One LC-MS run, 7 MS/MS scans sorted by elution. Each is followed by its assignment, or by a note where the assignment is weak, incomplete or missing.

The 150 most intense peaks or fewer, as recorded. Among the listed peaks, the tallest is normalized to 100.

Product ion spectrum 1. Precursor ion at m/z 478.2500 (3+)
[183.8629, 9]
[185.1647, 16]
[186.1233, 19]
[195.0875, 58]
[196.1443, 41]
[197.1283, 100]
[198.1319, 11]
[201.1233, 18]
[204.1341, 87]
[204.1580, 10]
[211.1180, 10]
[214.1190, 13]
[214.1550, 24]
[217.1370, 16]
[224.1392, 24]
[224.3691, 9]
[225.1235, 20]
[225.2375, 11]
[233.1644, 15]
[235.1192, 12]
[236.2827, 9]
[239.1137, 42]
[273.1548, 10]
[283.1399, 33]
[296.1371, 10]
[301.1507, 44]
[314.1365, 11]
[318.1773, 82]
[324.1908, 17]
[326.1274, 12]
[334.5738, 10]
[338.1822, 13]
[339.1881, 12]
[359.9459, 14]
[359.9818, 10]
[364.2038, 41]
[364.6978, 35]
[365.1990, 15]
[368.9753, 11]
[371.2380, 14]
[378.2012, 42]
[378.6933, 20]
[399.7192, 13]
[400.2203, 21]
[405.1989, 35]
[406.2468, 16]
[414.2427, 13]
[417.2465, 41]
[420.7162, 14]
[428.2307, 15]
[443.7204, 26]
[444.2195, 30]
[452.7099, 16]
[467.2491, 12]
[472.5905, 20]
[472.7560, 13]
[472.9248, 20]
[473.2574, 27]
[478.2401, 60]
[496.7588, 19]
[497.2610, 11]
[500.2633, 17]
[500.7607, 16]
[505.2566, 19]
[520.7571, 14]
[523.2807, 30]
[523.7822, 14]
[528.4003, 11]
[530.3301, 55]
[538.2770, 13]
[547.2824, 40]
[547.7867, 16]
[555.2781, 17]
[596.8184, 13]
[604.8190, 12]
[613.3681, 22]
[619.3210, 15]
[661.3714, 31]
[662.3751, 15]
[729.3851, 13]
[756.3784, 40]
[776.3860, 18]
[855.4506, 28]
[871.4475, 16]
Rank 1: [Gln->pyro-Glu]-QLVTHGHM[Oxidation]LVNGK (0.99)
Calculated mass: 1431.7293 Da
Precursor error: -0.8 ppm
Share of listed intensity explained: 37%
Cleavages seen: 9 of 12
Peak labels: a2 197.13, y2 204.13, y3 318.18, y5 530.33, y3-NH3 301.15, y4 417.25, b7 756.38, y10-CH4SO^2 523.28, y6-CH4SO 613.37, y4-NH3 400.22, b7^2 378.69, b2 225.12, y2-H2O 186.12, y10^2 555.28, b3 324.19, y8 871.45, b6 619.32, y10-CH4SO^2+i 523.78, int VTH 338.18, y11^2 604.82, a2+i 198.13, int THG 296.14

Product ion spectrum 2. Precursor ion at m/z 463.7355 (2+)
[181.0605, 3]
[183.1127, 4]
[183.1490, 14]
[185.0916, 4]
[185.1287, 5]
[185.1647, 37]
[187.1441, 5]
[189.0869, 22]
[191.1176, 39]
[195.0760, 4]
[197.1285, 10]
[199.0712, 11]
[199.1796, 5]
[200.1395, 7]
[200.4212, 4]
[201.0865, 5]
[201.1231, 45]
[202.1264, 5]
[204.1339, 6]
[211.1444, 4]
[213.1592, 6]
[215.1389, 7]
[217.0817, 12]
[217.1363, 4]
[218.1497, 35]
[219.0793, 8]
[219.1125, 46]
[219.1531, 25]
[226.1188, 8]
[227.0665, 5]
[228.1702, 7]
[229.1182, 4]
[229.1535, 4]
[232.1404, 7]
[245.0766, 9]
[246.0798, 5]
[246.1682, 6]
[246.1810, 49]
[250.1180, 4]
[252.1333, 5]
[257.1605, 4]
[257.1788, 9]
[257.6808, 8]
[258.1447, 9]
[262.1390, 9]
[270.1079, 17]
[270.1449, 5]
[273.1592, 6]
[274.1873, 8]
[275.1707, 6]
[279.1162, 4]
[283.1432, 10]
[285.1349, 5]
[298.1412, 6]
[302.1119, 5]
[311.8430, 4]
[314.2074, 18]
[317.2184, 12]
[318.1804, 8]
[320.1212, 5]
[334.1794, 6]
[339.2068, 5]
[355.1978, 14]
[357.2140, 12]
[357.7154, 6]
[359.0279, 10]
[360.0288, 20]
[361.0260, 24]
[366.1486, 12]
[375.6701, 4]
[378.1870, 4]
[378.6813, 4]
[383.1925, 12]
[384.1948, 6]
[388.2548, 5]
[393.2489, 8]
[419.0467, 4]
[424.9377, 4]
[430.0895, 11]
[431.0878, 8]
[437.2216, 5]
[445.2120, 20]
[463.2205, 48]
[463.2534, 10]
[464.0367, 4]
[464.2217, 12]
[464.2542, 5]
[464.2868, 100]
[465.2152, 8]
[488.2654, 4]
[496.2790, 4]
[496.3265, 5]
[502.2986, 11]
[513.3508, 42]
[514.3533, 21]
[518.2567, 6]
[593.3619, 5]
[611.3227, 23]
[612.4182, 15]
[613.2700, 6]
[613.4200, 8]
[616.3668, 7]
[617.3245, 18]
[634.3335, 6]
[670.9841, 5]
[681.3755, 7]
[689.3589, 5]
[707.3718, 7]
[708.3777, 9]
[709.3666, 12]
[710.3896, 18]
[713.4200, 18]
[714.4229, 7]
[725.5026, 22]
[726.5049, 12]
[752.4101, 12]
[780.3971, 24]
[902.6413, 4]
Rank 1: DTVSMFVK (0.90)
Calculated mass: 925.4579 Da
Precursor error: -1.6 ppm
Share of listed intensity explained: 12%
Cleavages seen: 4 of 7
Peak labels: y2 246.18, y5 611.32, a2 189.09, y6 710.39, b2 217.08, b2-H2O 199.07, y3 393.25, y2-H2O 228.17, b3-H2O 298.14, y2-NH3 229.15
Likely also present: SLLVPIKR (2+), giving b2 201.12, b3 314.21, y4 513.35, y5 612.42, y6 725.50

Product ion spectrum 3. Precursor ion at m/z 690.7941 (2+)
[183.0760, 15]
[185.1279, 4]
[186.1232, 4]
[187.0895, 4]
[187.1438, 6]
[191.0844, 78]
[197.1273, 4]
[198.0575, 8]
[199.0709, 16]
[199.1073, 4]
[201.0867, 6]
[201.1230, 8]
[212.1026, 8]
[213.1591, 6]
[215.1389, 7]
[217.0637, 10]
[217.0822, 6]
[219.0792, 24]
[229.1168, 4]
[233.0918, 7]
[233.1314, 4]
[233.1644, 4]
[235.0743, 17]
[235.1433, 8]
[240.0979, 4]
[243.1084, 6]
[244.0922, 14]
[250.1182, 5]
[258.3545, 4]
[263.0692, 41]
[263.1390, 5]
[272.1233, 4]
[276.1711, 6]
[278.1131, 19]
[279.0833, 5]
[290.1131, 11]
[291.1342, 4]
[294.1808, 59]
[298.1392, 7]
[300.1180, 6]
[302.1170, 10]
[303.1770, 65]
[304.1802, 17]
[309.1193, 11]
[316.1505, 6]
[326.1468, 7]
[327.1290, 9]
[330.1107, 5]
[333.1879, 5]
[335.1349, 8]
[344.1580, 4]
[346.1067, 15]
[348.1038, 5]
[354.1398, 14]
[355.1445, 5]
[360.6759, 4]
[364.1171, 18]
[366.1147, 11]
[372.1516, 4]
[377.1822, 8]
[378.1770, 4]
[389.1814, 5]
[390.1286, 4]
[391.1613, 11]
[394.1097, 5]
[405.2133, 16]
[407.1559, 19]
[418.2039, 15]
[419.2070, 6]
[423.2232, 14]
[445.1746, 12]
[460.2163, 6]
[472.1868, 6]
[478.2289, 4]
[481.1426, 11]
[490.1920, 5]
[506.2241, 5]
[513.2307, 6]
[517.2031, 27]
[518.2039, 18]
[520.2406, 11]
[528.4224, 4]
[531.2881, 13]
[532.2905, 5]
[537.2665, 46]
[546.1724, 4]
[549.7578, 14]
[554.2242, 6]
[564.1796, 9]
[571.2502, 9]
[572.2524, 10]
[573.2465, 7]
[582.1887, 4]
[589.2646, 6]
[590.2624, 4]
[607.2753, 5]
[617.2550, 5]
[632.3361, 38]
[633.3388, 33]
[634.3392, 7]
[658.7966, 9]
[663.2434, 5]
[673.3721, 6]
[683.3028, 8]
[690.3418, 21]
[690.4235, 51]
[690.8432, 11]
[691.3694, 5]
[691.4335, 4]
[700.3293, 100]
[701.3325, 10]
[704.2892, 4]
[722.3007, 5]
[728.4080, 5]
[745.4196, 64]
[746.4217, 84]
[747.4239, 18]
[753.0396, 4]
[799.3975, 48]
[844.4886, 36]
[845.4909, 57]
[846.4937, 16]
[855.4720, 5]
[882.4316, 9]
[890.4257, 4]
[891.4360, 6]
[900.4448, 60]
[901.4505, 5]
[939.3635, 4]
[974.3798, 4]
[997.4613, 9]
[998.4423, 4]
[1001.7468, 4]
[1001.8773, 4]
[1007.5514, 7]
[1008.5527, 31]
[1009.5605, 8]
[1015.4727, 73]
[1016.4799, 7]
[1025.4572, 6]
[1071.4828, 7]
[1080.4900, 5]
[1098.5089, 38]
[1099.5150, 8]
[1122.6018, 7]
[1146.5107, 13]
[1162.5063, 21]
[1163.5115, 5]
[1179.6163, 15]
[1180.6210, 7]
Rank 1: SM[Oxidation]MDTVYNEFK (0.65); or SMM[Oxidation]DTVYNEFK (0.35)
Same sequence; the site is what is uncertain.
Peak labels (first sequence): y5 700.33, y8 1015.47, y7 900.44, y2 294.18, y6 799.40, y4 537.27, int YNE 407.16, b2 235.07, y3-H2O 405.21, y3 423.22, y9 1146.51, b4 481.14, y4-NH3 520.24, b3 366.11, int NEF 391.16, b2-H2O 217.06, b3-CH4SO 302.12, y5+i 701.33, p-CH4SO^2 658.80, y7-H2O 882.43, y8-H2O 997.46, b5-H2O 564.18, int VYN 377.18, y5-NH3 683.30, int DTV-H2O 298.14, y8+i 1016.48, int YNEF 554.22, y2-H2O 276.17, int DTV 316.15, int VYNE 506.22, int M[Oxidation]MD 394.11, b6-CH4SO 617.26, y7+i 901.45, b3-H2O 348.10, b6-H2O 663.24, y8-NH3 998.44, b5 582.19, int TVYN 478.23

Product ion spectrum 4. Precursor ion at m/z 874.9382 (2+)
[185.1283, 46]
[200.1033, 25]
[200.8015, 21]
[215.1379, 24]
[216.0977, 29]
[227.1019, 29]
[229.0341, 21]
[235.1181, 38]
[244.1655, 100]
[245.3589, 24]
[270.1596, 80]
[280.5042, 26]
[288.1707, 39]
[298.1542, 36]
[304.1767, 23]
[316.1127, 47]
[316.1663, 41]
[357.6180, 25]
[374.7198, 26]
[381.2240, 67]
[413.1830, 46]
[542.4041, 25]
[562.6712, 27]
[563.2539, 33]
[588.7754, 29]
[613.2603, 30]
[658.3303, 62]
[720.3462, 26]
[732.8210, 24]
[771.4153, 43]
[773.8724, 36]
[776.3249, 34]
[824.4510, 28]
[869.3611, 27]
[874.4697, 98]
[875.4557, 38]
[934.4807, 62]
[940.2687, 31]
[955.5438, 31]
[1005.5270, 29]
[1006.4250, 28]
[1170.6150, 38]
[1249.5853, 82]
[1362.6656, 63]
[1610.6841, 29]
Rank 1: ALAMLGM[Oxidation]EEIAWIER (0.60)
Peak labels: y10 1249.59, y11 1362.67, b2 185.13, y13-H2O^2 773.87

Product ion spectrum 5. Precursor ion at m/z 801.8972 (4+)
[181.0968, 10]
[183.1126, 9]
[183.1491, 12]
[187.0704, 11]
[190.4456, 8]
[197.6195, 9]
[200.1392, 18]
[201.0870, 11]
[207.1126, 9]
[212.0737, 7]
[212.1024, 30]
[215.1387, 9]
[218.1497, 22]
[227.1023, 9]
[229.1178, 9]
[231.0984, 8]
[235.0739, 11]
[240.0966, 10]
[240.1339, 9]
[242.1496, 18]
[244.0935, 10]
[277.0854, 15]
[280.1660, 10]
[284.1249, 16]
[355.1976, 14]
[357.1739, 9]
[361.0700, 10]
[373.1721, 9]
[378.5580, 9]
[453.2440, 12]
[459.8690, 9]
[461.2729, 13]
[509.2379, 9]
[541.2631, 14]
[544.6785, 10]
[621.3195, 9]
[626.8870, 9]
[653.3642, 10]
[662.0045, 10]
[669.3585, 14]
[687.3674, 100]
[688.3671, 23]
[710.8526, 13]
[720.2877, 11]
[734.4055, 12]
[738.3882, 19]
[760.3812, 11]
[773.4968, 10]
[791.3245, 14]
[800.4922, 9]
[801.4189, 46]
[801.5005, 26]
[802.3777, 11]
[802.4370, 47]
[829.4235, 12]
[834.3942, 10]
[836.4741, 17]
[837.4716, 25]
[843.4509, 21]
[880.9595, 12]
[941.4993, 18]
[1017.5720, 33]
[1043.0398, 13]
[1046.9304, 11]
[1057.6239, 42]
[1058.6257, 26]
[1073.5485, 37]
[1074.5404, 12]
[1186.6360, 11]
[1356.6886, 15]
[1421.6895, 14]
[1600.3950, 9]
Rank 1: ATEAAM[Oxidation]EALESPNIQLVSM[Oxidation]ITEGVPEKDAK (0.90)
Calculated mass: 3203.5578 Da
Precursor error: +0.6 ppm
Share of listed intensity explained: 35%
Cleavages seen: 13 of 29
Peak labels: y6 687.37, y10 1073.55, y6+i 688.37, y2 218.15, y8 843.45, y2-H2O 200.14, b3-H2O 284.12, b8 791.32, int PEKDA 541.26, int PEK 355.20, y6-H2O 669.36, y19^2 1043.04, y4 461.27, y13^2 710.85, int PNIQ 453.24, y16^2 880.96, b7 720.29, y14^2 760.38, y11 1186.64, b4 373.17

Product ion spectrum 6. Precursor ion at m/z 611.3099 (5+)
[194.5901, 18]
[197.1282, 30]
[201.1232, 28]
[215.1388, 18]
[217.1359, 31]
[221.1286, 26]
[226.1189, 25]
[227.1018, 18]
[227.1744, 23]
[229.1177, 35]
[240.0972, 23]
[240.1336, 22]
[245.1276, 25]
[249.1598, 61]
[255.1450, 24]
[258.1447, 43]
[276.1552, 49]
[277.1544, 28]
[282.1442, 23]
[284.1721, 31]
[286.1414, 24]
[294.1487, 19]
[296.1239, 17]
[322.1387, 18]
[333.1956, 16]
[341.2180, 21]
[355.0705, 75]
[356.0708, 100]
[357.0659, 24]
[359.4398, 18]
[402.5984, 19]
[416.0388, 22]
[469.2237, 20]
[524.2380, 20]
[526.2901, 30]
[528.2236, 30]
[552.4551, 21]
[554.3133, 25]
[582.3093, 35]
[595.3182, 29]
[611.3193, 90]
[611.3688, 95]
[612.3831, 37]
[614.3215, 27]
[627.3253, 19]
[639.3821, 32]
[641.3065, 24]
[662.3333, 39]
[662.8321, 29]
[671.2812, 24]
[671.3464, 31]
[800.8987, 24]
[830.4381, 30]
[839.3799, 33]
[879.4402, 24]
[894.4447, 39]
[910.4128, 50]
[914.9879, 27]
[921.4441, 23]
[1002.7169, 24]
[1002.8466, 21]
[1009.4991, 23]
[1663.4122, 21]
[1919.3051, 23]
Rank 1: LMSHIPAEM[Oxidation]QAM[Oxidation]AEAKPFIEGVELIHK (0.60)
Peak labels: b5 582.31, y5 639.38, a2 217.14, y2 284.17, a5 554.31, b8 879.44, b4 469.22

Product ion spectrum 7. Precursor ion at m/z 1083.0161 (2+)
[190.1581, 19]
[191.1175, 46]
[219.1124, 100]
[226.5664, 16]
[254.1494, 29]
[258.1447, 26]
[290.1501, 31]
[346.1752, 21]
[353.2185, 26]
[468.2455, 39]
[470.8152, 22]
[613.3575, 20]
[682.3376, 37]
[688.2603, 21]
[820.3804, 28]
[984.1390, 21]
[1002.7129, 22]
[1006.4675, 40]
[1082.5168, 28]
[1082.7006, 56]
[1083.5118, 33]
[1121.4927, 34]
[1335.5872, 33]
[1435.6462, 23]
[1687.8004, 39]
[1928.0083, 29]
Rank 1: AFASTPGVVDVDWMVEADQK (0.90)
Calculated mass: 2164.0147 Da
Precursor error: +1.4 ppm
Share of listed intensity explained: 56%
Cleavages seen: 7 of 19
Peak labels: b2 219.11, a2 191.12, y8 1006.47, int PGVVD 468.25, y15 1687.80, y9 1121.49, y11 1335.59, b3 290.15, int PGV 254.15, y7 820.38, y2-NH3 258.14, int PGVV 353.22

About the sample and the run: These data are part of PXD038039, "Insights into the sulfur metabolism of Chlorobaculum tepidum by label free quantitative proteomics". Sample source (organism): Chlorobaculum tepidum TLS. Protease used: trypsin. Tandem mass spectra were obtained by HCD.